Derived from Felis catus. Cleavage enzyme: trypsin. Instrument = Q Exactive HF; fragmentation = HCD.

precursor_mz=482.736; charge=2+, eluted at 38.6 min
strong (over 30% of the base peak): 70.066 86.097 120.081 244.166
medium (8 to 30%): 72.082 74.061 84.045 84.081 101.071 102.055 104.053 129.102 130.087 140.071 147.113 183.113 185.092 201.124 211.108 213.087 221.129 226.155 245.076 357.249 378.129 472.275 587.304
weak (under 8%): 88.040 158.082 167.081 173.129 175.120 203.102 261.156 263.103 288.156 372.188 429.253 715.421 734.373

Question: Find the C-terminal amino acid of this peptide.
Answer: Lysine, K.

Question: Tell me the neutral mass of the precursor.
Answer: Taking the proton mass 1.00728 off the m/z and then multiplying by 2 gives 963.457 Da.

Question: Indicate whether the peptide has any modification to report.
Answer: None to report.

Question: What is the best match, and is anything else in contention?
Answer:
1. ETFDDLPK (99%)

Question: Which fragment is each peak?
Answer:
120.081 imm. F
244.166 y2
86.097 imm. L/I
70.066 imm. P
84.045 imm. E-H2O
147.113 y1
129.102 y1-H2O
102.055 a1
84.081 imm. K-NH3
587.304 y5
378.129 internal-FDD
226.155 y2-H2O
74.061 imm. T
213.087 b2-H2O
130.087 y1-NH3
357.249 y3
472.275 y4
263.103 internal-FD
88.040 imm. D
734.373 y6
203.102 a2

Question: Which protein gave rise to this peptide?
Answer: small monomeric GTPase (RAB12, A0ABI7WED7), residues 223 to 230.